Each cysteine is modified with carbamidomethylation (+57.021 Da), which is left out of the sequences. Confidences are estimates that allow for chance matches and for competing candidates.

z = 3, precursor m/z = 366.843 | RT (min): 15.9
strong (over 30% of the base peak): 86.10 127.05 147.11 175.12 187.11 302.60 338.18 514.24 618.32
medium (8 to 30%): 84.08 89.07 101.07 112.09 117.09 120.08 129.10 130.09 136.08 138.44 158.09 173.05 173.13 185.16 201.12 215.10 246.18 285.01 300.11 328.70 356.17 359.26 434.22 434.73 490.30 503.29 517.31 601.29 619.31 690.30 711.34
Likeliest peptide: ACRPFEYR
Probability correct: 99%
Runners-up: none found
Elemental formula: C48H71N15O13S
Intensity explained: 26%
Backbone bonds with an ion: 5 of 7
Source protein: HypA-like protein (ASPBRDRAFT_45694, A0A1L9UCH5)
Position in protein: 440-447
Taxon: Aspergillus brasiliensis
Measured neutral mass: 1097.507 Da
Order not fixed by the main ion series: P4-E6
Fragment annotation:
  175.12 y1
  338.18 y2
  711.34 y5
  356.17 y5²⁺
  434.22 y6²⁺
  514.24 y7²⁺
  158.09 y1-NH3
  112.09 imm R-NH3
  120.08 imm F
  136.08 imm Y

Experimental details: This one is from Aspergillus brasiliensis CBS 101740. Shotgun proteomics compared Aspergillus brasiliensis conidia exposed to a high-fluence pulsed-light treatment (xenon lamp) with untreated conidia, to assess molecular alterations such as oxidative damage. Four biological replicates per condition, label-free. Sample conditions: strain: CBS 101740; material: conidia; treatment: untreated control; dose: 0 J/cm2. For digestion, trypsin was used. The data come from Q Exactive HF.